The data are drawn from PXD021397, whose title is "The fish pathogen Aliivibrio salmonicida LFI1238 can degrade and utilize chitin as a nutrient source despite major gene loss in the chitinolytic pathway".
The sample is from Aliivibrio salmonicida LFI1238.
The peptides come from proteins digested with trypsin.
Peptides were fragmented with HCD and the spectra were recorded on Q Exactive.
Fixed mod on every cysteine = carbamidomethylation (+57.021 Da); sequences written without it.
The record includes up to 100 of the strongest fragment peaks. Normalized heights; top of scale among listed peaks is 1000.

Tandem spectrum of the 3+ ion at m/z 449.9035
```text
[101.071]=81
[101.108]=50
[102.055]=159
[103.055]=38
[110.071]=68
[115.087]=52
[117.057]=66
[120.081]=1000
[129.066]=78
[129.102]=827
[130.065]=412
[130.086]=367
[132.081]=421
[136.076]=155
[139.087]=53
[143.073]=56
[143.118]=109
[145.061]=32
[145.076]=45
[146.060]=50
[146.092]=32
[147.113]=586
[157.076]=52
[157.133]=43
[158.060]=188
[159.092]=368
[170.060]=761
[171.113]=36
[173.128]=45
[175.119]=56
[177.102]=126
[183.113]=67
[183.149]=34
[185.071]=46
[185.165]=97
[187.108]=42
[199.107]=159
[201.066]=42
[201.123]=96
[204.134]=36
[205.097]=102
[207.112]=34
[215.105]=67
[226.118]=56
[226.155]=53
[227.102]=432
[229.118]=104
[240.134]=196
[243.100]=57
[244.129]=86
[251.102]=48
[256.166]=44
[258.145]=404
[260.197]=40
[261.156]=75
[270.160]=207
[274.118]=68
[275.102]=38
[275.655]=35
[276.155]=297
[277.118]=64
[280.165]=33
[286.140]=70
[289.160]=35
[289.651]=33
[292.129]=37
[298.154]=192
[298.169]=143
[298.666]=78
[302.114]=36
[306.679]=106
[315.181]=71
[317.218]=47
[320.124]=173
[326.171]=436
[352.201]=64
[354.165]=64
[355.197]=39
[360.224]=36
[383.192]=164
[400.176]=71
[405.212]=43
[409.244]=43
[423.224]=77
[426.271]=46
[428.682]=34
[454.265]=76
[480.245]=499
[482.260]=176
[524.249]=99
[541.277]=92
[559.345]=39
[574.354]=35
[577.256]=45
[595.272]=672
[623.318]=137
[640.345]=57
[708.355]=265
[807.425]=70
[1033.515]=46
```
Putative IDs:
- WKPEVLDGFEK	99%
Modified residues: none; Elemental formula: C64H94N14O18; Calculated mass: 1346.6871 Da; Mass error: +1.2 ppm; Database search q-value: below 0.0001; Organism: Aliivibrio salmonicida; Neutral mass: 1346.689 Da
Annotation: [(101.108, "imm. K"), (102.055, "imm. E"), (120.081, "imm. F"), (129.102, "y1-H2O"), (130.086, "y1-NH3"), (147.113, "y1"), (159.092, "imm. W"), (258.145, "y2-H2O"), (276.155, "y2"), (286.140, "int(LDG)"), (298.154, "b2-NH3"), (315.181, "b2"), (320.124, "int(DGF)"), (326.171, "int(PEV)"), (355.197, "int(KPE)"), (405.212, "y3-H2O"), (423.224, "y3"), (454.265, "int(KPEV)"), (480.245, "y4"), (524.249, "b4-NH3"), (541.277, "b4"), (577.256, "y5-H2O"), (595.272, "y5"), (623.318, "b5-NH3"), (640.345, "b5"), (708.355, "y6"), (807.425, "y7"), (1033.515, "y9")]